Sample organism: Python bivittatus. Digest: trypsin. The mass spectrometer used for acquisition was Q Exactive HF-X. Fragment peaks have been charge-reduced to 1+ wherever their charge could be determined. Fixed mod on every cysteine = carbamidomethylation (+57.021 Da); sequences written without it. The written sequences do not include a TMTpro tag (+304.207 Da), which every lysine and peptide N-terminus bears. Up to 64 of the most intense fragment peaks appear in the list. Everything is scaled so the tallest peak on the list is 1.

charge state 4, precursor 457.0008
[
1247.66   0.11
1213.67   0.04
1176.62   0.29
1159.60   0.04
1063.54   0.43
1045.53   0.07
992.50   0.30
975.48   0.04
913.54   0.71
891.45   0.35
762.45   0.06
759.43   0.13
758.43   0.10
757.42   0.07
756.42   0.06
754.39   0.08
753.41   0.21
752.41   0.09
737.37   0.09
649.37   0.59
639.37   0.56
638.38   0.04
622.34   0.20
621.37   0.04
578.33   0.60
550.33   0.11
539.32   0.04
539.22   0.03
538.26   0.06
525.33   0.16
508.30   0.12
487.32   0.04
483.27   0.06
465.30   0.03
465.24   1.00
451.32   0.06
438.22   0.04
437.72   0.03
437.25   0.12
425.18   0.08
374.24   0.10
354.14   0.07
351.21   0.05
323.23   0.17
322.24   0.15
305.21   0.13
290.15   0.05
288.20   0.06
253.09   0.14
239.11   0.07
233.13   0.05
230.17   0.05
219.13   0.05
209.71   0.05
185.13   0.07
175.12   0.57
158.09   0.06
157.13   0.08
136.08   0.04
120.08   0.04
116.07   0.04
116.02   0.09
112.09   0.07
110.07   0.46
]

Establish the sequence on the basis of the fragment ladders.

The precursor appears at m/z 457.0008 with charge 4+; its neutral mass is 1823.974 Da.

The y ladder begins at 19.018 (water plus a proton) and is read from the C-terminus:
y1 175.12: +156.10 = R
y 525.33: +350.21 = an unresolved gap
y 639.37: +114.04 = N
y 754.39: +115.02 = D
y 891.45: +137.06 = H
y 992.50: +101.05 = T
y 1063.54: +71.04 = A
y 1176.62: +113.08 = L/I
y 1247.66: +71.04 = A
Step from the last y ion to MH+: 577.32 = possibly C(+57.02) + L/I, or S + W, after taking off the terminal +304.21 (order not shown)

Here is the b series, read from the N-terminus and starting from a proton (1.007):
b1 465.24: +464.23 = C(+57.02) with the terminal +304.21
b2 578.33: +113.09 = L/I
b3 649.37: +71.04 = A
b4 762.45: +113.08 = L/I

That gives CLALATHDN[350.21]R; these steps do not settle the rest. I and L are not distinguished.

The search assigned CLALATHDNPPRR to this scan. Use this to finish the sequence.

The gap of 350.21 is PPR, calculated 350.207.
The peptide's calculated mass is 1823.975 Da.

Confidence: 99%
Peak assignments: 465.24 = b1, 578.33 = b2, 649.37 = b3, 175.12 = y1, 639.37 = y5, 110.07 = immonium H, 1063.54 = y9, 891.45 = y7, 992.50 = y8, 1176.62 = y10, 622.34 = y5-NH3, 525.33 = y4, 253.09 = internal HD, 305.21 = intact tag, 508.30 = y4-NH3, 437.25 = a1, 550.33 = a2, 1247.66 = y11, 737.37 = y6-NH3, 425.18 = internal ATHD, 754.39 = y6, 157.13 = internal LA-CO, 354.14 = internal THD, 239.11 = internal TH, 112.09 = immonium R-NH3, 185.13 = internal LA, 1045.53 = y9-H2O, 158.09 = y1-NH3, 762.45 = b4, 351.21 = internal PPR, 621.37 = a3, 1159.60 = y10-NH3, 975.48 = y8-NH3, 437.72 = y7-NH3++